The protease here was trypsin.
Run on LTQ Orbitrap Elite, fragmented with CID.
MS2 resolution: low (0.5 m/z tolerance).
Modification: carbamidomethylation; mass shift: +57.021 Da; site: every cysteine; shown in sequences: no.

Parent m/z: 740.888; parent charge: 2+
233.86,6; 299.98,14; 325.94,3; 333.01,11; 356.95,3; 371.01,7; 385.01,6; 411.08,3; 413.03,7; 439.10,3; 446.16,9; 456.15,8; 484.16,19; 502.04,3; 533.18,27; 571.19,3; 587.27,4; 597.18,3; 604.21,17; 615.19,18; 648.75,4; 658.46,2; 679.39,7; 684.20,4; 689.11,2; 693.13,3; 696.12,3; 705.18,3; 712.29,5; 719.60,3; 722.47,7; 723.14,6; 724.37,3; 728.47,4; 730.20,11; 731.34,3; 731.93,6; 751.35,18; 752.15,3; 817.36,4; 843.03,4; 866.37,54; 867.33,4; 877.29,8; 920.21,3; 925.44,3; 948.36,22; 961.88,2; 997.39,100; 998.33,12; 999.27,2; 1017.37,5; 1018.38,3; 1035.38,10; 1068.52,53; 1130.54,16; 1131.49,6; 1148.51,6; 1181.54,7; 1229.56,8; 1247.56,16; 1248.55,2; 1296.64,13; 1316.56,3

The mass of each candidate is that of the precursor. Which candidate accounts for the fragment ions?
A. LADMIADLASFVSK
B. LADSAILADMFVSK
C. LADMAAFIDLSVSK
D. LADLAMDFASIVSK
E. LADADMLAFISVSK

LADLAMDFASIVSK, choice D. Matched fragment ions of the b and y series: 14 for A, 11 for B, 12 for C, 23 for D and 14 for E.

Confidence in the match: 99%
Interpreted peaks: 333.01 -> y3, 446.16 -> y4, 533.18 -> y5, 604.21 -> y6, 751.35 -> y7, 866.37 -> y8, 997.39 -> y9, 1068.52 -> y10, 1181.54 -> y11, 1296.64 -> y12, 648.75 -> y12++, 684.20 -> y13++, 299.98 -> b3, 413.03 -> b4, 484.16 -> b5, 615.19 -> b6, 730.20 -> b7, 877.29 -> b8, 948.36 -> b9, 1035.38 -> b10, 1148.51 -> b11, 1247.56 -> b12, 597.18 -> b6-H2O, 712.29 -> b7-H2O, 1017.37 -> b10-H2O, 1130.54 -> b11-H2O, 1229.56 -> b12-H2O, 1316.56 -> b13-H2O, 456.15 -> a5, 731.93 -> precursor-H2O++, 731.34 -> b7 M+1, 867.33 -> y8 M+1, 998.33 -> y9 M+1, 1018.38 -> b10-H2O M+1, 1131.49 -> b11-H2O M+1, 1248.55 -> b12 M+1